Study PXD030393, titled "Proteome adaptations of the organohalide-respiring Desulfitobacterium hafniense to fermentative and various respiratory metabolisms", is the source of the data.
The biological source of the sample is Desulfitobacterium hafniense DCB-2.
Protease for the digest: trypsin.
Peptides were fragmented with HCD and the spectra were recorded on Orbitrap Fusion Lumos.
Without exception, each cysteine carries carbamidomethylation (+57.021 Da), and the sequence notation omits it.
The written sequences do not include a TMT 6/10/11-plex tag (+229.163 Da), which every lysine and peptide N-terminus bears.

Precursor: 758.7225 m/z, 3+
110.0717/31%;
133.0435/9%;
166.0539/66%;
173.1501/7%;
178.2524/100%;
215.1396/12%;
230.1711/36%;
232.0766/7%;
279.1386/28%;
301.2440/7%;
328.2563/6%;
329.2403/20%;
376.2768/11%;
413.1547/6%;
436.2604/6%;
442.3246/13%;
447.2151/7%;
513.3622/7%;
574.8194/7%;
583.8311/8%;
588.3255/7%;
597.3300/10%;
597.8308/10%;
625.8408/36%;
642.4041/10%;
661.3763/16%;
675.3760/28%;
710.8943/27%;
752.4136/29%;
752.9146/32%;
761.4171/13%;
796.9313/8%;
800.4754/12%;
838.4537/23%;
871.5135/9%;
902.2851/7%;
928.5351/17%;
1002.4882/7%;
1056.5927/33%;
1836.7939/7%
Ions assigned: y1+ +M(ox) (166.05), y2+ +L (279.14), b1+ +V (329.24), b2+ +I (442.32), b3+ +A (513.36), b4+ +E (642.40), b6+ +TG (800.48), b7+ +A (871.51), b8+ +G (928.54), b9+ +Q (1056.59), b10++ +H (597.33), b11++ +G (625.84), b12++ +V (675.38), b13++ +A (710.89), b14++ +T (761.42), b15++ +A (796.93), y2-CH4SO+ (215.14), b10-H2O++ (588.33), b14-H2O++ (752.41), b16-H2O++ (838.45), a1+ (301.24), AC internal (232.08), Imm-H (110.07), Imm-C(cam) (133.04), cleaved tag (230.17), b10++ isotope (597.83), b14-H2O++ isotope (752.91)
Putative peptide: VIAETGAGQHGVATATACALM(ox) [high, 99%]
PTMs: oxidation on M21
Chemical formula: C92[13C]4H161N26[15N]O32S2
Mass error: +4.8 ppm
Termini: one end was not made by the enzyme